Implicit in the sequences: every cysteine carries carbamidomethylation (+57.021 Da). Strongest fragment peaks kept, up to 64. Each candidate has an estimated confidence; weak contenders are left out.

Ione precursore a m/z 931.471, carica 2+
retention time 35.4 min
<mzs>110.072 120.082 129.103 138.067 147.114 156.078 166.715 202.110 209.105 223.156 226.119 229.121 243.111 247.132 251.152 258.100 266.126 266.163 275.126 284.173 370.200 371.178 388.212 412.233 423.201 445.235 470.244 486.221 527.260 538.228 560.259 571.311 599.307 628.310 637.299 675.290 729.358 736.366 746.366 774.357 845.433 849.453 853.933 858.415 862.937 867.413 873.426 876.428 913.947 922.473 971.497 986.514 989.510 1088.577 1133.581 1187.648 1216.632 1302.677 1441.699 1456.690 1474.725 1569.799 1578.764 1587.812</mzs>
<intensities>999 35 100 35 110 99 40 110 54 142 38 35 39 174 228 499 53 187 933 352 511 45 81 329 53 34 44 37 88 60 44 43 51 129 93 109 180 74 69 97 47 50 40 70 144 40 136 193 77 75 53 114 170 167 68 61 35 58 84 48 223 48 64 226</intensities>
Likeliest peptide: HHLGDDVVLFTTDGAHK
P(correct): 0.99
Modified residues: none
Source protein: Beta-galactosidase (GLB1, P16278)
Taxon: Homo sapiens
Stretches of unproven order: G14-A15
Fragment matches: Imm-H = 110.072 | Imm-F = 120.082 | y1-H2O = 129.103 | y1 = 147.114 | int. AH = 209.105 | int. HL-CO = 223.156 | a2 = 247.132 | int. HL = 251.152 | int. GAH = 266.126 | y2-H2O = 266.163 | b2 = 275.126 | y2 = 284.173 | b3-H2O = 370.200 | b3 = 388.212 | y4 = 412.233 | int. HLGD = 423.201 | b4 = 445.235 | y5 = 527.260 | b5 = 560.259 | y6 = 628.310 | b6 = 675.290 | y7 = 729.358 | a7 = 746.366 | b7 = 774.357 | a8 = 845.433 | y16-H2O++ = 853.933 | b16++ = 858.415 | y16++ = 862.937 | b8 = 873.426 | y8 = 876.428 | y9-H2O = 971.497 | b9 = 986.514 | y9 = 989.510 | y10 = 1088.577 | b10 = 1133.581 | y11 = 1187.648 | y12 = 1302.677 | y14 = 1474.725 | y15-H2O = 1569.799 | b15 = 1578.764 | y15 = 1587.812

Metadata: Species sampled: Homo sapiens. Recorded for this sample: clinical group: histologically normal; time: adult; material: liver; extract: basic reversed-phase peptide fractionation; method: basic reversed-phase fractionation, LTQ Orbitrap Velos; fraction: 05. enzyme=trypsin. Dissociation method: HCD.